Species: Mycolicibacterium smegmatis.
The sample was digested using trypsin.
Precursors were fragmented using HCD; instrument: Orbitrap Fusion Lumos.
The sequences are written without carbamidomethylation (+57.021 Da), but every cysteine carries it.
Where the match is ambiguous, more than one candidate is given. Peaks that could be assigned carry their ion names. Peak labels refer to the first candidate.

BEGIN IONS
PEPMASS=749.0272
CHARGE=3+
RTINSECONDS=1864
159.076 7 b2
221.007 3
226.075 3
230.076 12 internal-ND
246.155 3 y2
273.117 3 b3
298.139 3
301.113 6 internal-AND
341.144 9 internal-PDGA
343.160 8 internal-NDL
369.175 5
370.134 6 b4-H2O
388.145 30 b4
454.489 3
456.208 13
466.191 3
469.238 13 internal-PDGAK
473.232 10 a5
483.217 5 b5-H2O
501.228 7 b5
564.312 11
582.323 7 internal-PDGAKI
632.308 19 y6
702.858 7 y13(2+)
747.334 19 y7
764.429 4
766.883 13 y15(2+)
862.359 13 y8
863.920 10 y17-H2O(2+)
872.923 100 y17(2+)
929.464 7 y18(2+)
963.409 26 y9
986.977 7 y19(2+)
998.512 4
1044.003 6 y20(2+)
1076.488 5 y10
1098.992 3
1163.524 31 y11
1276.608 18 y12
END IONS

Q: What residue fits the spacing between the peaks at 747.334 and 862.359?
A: With a residue mass of 115.027, aspartate (D) matches the gap of 115.025.

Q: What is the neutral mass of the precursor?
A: The calculation (m/z − 1.00728) × 3 returns 2244.060 Da.

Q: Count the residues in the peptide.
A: Peptide length = 22 residues.

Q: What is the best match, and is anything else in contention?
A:
- SANDLPDGAKISITDDGSNQAR (prob. 99%)

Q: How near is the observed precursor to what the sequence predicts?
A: Calculation gives m/z 749.0279, hence an error of -0.9 ppm.

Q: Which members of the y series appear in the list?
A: y2, y6, y7, y8, y9, y10, y11, y12, y13, y15, y17, y18, y19 and y20.

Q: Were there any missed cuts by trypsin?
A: 1 (after K10).